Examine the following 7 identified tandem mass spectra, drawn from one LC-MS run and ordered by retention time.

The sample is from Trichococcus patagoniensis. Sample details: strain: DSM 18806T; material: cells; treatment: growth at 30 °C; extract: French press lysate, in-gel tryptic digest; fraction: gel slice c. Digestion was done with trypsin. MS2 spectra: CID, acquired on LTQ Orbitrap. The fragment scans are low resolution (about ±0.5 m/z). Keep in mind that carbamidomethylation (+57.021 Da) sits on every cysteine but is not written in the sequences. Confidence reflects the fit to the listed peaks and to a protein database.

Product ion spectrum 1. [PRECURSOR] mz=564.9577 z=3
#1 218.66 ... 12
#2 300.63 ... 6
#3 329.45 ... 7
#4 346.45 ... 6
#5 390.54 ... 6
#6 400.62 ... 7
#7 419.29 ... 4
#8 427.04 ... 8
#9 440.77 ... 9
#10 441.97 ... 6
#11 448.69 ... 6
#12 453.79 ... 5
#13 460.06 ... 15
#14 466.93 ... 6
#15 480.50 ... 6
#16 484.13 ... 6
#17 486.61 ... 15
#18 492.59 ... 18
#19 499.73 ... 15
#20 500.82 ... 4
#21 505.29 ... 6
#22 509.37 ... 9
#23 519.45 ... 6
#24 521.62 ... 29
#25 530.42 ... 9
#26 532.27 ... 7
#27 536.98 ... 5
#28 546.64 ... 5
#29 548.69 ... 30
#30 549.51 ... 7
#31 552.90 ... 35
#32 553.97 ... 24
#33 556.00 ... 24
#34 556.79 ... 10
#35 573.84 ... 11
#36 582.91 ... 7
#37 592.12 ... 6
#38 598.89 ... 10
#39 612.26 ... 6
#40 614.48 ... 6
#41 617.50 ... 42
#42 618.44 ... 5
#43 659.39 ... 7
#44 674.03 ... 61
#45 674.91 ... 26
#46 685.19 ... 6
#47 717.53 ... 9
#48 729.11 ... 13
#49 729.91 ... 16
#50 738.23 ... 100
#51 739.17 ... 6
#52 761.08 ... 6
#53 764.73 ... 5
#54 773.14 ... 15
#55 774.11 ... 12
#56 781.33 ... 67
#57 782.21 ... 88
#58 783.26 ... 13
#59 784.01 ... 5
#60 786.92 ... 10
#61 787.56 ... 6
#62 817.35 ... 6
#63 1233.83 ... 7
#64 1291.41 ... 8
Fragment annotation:
mz,ion
509.37,y8++
573.84,y9++ +E
1233.83,y10 +S
617.50,y10++
674.03,y11++ +L
738.23,y12++ +Q
492.59,y12+++
781.33,y13++ +S
521.62,y13+++
460.06,b4
1291.41,b11
729.11,y12-H2O++
659.39,b6-NH3
Peptide: MSQLSETQKEEVRK
Confidence: 0.99

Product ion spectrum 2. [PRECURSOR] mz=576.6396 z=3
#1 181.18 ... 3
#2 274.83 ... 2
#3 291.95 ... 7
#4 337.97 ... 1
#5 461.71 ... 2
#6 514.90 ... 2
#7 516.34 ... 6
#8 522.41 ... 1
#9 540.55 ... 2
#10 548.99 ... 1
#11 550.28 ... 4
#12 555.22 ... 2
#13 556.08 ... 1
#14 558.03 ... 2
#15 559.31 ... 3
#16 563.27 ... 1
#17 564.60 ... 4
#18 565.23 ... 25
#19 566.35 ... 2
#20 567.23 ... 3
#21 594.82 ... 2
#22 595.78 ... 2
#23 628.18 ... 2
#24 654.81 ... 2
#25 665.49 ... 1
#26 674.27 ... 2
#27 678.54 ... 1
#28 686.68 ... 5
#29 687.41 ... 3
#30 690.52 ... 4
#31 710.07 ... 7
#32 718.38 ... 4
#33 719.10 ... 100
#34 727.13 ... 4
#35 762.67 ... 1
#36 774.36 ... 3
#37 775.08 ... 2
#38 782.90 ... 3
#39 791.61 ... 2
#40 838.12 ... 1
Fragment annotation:
mz,ion
654.81,y12++
690.52,y13++ +A
719.10,y14++ +G
291.95,b2 +YQ
Peptide: YQGAAM[+15.9949]TTVDKSALKK
Confidence: 0.90

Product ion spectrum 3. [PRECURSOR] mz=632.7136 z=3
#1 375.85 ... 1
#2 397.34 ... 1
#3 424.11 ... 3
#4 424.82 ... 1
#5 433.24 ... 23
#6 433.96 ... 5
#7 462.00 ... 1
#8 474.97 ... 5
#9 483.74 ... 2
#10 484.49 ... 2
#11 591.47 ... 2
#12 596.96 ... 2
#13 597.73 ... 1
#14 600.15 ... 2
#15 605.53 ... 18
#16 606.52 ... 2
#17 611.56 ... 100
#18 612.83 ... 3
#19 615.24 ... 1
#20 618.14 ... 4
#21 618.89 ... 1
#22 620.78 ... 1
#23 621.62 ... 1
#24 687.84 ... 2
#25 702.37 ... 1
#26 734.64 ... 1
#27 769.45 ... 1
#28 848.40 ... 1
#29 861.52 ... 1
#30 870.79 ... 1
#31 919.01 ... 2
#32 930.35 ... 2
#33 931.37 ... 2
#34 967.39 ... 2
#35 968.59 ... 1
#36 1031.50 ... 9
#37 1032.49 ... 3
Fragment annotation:
mz,ion
930.35,y8
1031.50,y9 +T
687.84,y12++ +VKD
433.24,b7++
605.53,b5-NH3
474.97,b8-H2O++
606.52,b5-NH3 iso1
1032.49,y9 iso1
Peptide: RLRPVKDTPIIIM[+15.9949]TAR
Confidence: 0.90

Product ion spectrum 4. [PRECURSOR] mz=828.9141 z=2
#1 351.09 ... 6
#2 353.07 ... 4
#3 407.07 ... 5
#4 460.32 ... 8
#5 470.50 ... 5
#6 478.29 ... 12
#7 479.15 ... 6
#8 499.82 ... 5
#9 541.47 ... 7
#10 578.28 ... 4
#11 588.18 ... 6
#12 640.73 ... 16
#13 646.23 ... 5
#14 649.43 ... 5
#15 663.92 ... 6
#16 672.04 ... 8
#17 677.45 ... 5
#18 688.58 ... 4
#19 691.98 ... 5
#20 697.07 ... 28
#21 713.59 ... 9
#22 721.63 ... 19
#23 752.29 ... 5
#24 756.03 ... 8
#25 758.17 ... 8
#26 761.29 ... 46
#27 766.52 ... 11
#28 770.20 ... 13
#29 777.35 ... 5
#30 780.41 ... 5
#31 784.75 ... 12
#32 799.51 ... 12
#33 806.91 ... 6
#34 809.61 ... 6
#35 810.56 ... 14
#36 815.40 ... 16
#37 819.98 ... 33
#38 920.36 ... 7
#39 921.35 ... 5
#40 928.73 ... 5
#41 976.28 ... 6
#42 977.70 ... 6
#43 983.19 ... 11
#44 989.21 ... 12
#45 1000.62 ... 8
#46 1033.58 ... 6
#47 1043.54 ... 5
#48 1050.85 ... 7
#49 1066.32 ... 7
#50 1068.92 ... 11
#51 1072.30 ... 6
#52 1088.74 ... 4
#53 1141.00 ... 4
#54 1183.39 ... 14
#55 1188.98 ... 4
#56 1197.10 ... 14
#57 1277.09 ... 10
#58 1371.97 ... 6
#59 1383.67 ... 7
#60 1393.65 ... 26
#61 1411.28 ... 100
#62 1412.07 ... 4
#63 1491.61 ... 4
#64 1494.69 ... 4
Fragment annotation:
mz,ion
588.18,y5
1183.39,y10
721.63,y13++ +AGM
1197.10,b11
1411.28,b13 +TI
770.20,b14++ +Q
761.29,b14-H2O++
819.98,precursor-H2O++
Peptide: TIAGMSSEEYKTIQV
Confidence: 0.99

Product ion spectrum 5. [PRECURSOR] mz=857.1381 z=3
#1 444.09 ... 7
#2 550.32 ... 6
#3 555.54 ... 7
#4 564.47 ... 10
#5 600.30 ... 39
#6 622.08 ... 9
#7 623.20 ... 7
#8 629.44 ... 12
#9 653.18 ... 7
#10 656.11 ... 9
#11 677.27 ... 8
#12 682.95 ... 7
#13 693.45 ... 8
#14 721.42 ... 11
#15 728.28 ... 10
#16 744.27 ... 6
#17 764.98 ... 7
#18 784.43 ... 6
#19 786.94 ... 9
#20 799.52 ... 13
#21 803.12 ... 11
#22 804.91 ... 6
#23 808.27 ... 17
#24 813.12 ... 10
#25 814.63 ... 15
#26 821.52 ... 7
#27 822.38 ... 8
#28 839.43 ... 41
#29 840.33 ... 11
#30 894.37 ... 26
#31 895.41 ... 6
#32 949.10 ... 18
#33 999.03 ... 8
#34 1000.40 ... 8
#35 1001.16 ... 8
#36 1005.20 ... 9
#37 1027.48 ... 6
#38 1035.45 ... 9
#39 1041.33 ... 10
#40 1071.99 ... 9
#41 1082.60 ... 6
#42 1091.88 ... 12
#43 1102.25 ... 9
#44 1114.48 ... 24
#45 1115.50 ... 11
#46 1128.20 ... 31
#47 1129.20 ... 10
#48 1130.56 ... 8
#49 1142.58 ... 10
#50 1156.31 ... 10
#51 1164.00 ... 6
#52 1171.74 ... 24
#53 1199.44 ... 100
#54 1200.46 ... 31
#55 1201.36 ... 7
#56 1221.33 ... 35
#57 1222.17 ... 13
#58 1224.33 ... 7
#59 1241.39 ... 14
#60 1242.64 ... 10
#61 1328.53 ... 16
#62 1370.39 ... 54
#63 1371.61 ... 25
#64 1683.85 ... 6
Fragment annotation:
mz,ion
629.44,y6
728.28,y7 +V
799.52,y8 +A
1001.16,y10 +DS
1102.25,y11 +T
1199.44,y12 +P
600.30,y12++
1328.53,y13 +E
721.42,y14++ +L
1114.48,y21++
1171.74,y22++ +N
1221.33,y23++ +V
814.63,y23+++
894.37,b8
1128.20,b10 +YA
1241.39,b11 +L
1370.39,b12 +E
1683.85,b15 +PTD
1027.48,b19++
808.27,b23+++ or y23-H2O+++
895.41,b8 iso1
1129.20,b10 iso1
1200.46,y12 iso1
Peptide: KVNPNVEIYALEPTDSAVLSGKPK
Confidence: 0.99

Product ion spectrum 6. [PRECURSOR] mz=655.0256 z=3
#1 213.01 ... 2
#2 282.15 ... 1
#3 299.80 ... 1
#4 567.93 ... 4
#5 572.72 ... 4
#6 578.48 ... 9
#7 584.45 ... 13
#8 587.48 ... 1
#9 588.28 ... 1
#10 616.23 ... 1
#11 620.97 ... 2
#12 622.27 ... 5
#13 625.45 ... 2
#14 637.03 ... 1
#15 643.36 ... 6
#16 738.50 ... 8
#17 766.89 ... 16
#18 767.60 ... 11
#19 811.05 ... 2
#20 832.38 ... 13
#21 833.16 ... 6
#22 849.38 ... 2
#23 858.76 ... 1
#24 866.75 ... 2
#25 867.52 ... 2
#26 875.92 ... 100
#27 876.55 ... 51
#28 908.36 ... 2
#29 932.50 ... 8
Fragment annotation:
mz,ion
567.93,y10++
766.89,y14++
832.38,y15++ +M
875.92,y16++ +S
584.45,y16+++
932.50,y17++ +L
622.27,y17+++
572.72,b16+++
578.48,y16-H2O+++
Peptide: VLSMGPEDVKAFEALKTK
Confidence: 0.90

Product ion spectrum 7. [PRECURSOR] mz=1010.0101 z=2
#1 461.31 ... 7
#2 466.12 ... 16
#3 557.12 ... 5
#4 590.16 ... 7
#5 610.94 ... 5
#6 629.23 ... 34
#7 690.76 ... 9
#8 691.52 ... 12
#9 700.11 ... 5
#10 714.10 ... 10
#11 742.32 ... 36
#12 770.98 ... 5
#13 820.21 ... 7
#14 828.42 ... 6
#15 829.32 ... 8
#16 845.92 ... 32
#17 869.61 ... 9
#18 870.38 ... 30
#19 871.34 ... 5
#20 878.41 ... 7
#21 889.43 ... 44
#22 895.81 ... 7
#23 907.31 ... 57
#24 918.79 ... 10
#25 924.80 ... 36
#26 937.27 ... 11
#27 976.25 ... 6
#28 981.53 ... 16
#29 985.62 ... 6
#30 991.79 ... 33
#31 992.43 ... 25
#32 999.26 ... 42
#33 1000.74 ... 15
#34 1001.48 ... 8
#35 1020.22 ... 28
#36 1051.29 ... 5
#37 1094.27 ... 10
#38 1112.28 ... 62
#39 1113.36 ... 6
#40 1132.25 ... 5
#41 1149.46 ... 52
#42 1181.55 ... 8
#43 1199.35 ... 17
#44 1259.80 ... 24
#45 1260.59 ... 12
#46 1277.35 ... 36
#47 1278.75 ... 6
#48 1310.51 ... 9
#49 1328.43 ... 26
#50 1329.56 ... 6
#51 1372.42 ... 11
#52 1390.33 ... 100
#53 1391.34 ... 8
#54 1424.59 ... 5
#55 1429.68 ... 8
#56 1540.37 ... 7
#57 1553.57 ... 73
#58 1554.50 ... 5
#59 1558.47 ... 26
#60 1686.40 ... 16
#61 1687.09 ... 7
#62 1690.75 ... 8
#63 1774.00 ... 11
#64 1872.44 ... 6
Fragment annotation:
mz,ion
461.31,y4
590.16,y5 +E
820.21,y7 +ET
907.31,y8 +S
1020.22,y9 +L
1149.46,y10 +E
1277.35,y11 +Q
1390.33,y12 +L
1553.57,y13 +Y
1690.75,y14 +H
845.92,y14++
889.43,y15++ +S
924.80,y16++ +A
981.53,y17++ +I
466.12,b5
629.23,b6 +Y
742.32,b7 +L
870.38,b8 +Q
999.26,b9 +E
1112.28,b10 +L
1199.35,b11 +S
1328.43,b12 +E
1429.68,b13 +T
1558.47,b14 +E
1686.40,b15 +Q
1132.25,y10-NH3
1372.42,y12-H2O
610.94,b6-H2O
1094.27,b10-H2O
1181.55,b11-H2O
1310.51,b12-H2O
1540.37,b14-H2O
714.10,a7
1000.74,precursor-H2O++
871.34,b8 iso1
1113.36,b10 iso1
1329.56,b12 iso1
1391.34,y12 iso1
1554.50,y13 iso1
Peptide: GIASHYLQELSETEQSVK
Confidence: 0.99